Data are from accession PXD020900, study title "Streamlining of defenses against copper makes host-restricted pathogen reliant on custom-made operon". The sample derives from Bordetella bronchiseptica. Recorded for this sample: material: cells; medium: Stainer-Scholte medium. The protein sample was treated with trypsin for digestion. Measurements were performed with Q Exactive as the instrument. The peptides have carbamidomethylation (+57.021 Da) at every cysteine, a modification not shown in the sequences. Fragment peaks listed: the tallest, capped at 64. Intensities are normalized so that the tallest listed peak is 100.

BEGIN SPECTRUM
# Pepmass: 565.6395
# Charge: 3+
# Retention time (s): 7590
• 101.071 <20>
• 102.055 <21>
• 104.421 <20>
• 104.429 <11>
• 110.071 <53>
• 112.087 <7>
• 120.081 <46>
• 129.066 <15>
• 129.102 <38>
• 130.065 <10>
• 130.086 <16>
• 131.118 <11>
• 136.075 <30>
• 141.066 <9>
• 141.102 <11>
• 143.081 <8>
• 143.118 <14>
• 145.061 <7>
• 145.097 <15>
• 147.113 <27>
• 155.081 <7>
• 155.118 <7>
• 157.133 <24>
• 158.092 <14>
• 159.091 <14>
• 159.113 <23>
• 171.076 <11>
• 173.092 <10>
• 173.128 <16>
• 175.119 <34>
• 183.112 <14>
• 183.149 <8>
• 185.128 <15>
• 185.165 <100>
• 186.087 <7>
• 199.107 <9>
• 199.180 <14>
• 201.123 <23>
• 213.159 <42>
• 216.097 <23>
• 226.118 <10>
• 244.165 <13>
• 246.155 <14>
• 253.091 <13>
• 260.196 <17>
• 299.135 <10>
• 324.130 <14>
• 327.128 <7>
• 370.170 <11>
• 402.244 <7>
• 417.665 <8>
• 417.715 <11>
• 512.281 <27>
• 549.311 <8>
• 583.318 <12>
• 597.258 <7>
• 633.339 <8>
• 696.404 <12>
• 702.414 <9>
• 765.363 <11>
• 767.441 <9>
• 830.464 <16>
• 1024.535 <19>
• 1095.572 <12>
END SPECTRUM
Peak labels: y1 +K 147.113, y2 +I 260.196, y4 +HD 512.281, y5 +A 583.318, y6 +L 696.404, y7 +A 767.441, y10 +GAE 1024.535, y11 +A 1095.572, b2 +VL 213.159, y1-H2O 129.102, y1-NH3 130.086, a2 185.165, int AHD 324.130, E immonium 102.055, H immonium 110.071
Peptide: VLATNTAGAEALAHDIK
Chance of being right: 0.99
Error: -1.9 ppm
Explained intensity: 39%
Bonds covered: 9 of 16
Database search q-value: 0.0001
Order not fixed by the main ion series: V1-L2, A3-T6, G8-E10, H14-D15